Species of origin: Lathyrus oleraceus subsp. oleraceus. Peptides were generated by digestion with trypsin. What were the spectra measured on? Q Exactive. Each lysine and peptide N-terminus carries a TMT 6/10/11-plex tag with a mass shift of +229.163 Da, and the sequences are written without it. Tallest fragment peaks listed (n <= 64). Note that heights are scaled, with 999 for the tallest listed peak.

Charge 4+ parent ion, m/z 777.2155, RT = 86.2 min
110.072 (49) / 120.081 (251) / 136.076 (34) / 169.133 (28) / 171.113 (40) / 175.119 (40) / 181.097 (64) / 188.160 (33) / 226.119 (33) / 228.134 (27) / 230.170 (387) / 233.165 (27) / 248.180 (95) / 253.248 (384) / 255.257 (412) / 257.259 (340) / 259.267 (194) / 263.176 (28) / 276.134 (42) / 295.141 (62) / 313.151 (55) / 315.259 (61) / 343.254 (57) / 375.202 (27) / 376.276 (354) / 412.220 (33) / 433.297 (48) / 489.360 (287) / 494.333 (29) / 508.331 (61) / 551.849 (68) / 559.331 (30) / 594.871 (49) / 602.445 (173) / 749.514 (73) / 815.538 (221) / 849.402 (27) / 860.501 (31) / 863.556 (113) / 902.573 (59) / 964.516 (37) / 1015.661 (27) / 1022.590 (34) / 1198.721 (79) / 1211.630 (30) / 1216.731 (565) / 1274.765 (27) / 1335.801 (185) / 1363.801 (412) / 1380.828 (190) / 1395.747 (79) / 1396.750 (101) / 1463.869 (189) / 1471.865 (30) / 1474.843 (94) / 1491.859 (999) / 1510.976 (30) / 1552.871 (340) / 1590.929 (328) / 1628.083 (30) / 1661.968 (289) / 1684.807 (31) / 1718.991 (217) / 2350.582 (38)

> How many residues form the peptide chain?
22 residues.

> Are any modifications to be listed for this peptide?
Negative.

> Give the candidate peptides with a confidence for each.
LKDSLSNFQVAGLPTNVNFLLK
Probability: 99%

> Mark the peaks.
  120.081 immonium F
  171.113 int(VA)
  228.134 int(QV)
  230.170 intact tag
  276.134 int(FQ)
  295.141 int(PTN-H2O)
  313.151 int(PTN)
  315.259 a1
  343.254 b1
  375.202 int(FQV)
  376.276 y1
  412.220 int(PTNV)
  489.360 y2
  508.331 b5²⁺
  551.849 b6²⁺
  602.445 y3
  749.514 y4
  815.538 b3
  863.556 y5
  902.573 b4
  1015.661 b5
  1198.721 b7-H2O
  1216.731 b7
  1274.765 y9
  1335.801 a8
  1363.801 b8
  1463.869 a9
  1474.843 b9-NH3
  1491.859 b9
  1590.929 b10
  1661.968 b11
  1718.991 b12

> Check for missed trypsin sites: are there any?
1, on the C-terminal side of K2.

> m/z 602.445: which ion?
m/z 602.445, ion y3, the last 3 residues (LLK), charge 1+.

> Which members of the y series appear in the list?
y1, y2, y3, y4, y5 and y9.